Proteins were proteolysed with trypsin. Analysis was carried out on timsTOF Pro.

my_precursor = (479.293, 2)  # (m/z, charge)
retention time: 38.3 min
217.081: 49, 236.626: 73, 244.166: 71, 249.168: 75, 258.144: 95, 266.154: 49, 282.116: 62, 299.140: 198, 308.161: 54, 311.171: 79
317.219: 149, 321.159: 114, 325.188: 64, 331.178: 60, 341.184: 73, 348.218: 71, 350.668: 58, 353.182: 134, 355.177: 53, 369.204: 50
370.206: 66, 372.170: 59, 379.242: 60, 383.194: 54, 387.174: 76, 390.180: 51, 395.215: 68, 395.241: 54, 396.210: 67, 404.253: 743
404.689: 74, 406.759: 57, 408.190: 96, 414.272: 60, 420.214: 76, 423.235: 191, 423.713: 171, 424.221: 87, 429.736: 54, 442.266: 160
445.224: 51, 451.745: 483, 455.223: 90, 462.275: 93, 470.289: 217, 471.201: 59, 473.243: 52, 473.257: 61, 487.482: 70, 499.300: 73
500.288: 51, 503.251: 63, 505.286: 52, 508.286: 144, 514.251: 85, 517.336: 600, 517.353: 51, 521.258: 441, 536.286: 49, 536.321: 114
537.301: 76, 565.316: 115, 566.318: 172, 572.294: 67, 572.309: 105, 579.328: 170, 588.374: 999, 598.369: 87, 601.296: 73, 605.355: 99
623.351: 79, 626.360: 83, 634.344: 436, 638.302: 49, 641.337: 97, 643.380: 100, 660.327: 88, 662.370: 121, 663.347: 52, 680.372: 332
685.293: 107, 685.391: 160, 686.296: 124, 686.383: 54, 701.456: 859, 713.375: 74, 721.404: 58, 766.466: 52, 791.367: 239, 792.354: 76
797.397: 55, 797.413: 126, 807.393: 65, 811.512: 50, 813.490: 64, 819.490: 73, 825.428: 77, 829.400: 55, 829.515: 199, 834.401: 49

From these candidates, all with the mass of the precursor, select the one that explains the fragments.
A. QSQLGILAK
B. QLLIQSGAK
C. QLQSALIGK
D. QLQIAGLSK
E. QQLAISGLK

Answer: E
Ion types: b and y; matched: 1 for A, 1 for B, 4 for C, 4 for D and 7 for E.

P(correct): 99%
Peak assignments:
| m/z | ion |
|---|---|
| 258.14 | ISG internal |
| 317.22 | y3 |
| 353.18 | b3-17 |
| 370.21 | b3 |
| 404.25 | y4 |
| 423.24 | b4-18 |
| 424.22 | b4-17 |
| 470.29 | p-18^2 |
| 517.34 | y5 |
| 536.32 | b5-18 |
| 537.30 | b5-17 |
| 588.37 | y6 |
| 623.35 | b6-18 |
| 680.37 | b7-18 |
| 701.46 | y7 |
| 811.51 | y8-18 |
| 829.52 | y8 |